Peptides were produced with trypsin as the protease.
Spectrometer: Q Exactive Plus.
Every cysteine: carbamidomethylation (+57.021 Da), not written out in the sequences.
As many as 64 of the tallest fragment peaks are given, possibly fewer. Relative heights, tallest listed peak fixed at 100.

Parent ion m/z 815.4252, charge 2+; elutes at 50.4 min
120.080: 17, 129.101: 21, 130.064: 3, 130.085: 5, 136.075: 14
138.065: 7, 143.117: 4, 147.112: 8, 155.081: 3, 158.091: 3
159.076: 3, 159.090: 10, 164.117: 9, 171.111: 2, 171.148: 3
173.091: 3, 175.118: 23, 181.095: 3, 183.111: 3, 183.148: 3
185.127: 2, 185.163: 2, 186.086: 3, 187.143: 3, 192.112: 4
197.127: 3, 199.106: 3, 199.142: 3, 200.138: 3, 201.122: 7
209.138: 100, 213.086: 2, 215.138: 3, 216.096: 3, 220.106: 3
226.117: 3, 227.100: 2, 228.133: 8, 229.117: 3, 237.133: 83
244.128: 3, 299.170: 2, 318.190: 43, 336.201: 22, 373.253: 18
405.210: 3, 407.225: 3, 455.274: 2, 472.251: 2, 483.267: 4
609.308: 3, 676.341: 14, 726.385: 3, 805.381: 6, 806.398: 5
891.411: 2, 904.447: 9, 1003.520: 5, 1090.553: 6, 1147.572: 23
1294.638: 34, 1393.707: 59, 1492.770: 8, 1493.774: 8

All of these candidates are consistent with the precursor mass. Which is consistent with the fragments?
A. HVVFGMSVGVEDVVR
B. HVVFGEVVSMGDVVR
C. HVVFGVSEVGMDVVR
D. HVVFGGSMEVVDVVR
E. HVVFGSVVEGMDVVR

E; HVVFGSVVEGMDVVR.

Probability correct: 0.99
Fragment assignments: imm. F = 120.080, y1-NH3 = 158.091, internal-VV-CO = 171.148, y1 = 175.118, internal-VV = 199.142, internal-VE-CO = 201.122, a2 = 209.138, internal-GSV-H2O = 226.117, internal-VE = 229.117, b2 = 237.133, internal-GSV = 244.128, b3-H2O = 318.190, b3 = 336.201, y3 = 373.253, a4 = 455.274, b4 = 483.267, b6-H2O = 609.308, y6 = 676.341, b7 = 726.385, y7 = 805.381, y8 = 904.447, y9 = 1003.520, y10 = 1090.553, y11 = 1147.572, y12 = 1294.638, y13 = 1393.707, y14 = 1492.770, y14 M+1 = 1493.774